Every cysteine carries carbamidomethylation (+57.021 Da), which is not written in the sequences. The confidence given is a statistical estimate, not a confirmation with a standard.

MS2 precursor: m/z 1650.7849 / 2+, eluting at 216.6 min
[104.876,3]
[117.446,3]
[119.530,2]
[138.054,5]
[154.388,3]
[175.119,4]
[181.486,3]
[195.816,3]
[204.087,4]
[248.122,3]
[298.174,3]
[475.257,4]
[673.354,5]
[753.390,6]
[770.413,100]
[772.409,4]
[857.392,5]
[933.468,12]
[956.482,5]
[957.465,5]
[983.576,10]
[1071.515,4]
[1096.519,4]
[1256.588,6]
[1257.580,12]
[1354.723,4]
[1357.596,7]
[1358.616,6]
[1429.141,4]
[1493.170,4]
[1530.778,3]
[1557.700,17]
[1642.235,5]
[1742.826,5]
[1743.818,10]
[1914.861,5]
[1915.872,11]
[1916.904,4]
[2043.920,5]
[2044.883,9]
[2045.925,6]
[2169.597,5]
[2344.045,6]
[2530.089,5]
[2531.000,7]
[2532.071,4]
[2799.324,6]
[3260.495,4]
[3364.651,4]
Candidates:
- SPIFGPEEVNSVEGNSVSITCYYPPTSVNR with an M+1 precursor | high
Chemical formula: C144H219N37O50S
Monoisotopic mass: 3298.5452 Da
Matched intensity: 67%
Protein: Polymeric immunoglobulin receptor (PIGR, P01833)
Protein's organism: Homo sapiens
Labelled peaks: y(1) = 175.119; b(3) = 298.174; y(4) = 475.257; y(6) = 673.354; y(7)-NH3 = 753.390; y(7) = 770.413; b(8) = 857.392; y(8) = 933.468; b(9) = 956.482; y(9) = 1096.519; y(10) = 1256.588; y(10) isotope = 1257.580; y(11) = 1357.596; y(27)-NH3++ = 1493.170; y(13) = 1557.700; b(17) = 1742.826; y(15) = 1743.818; y(17) = 1914.861; y(17) isotope = 1915.872; y(18) = 2043.920; y(21) = 2344.045; b(23) = 2530.089

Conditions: Sample from Homo sapiens. Conditions of this sample: fraction: 08. Proteolysis was carried out with trypsin. Ions fragmented via HCD.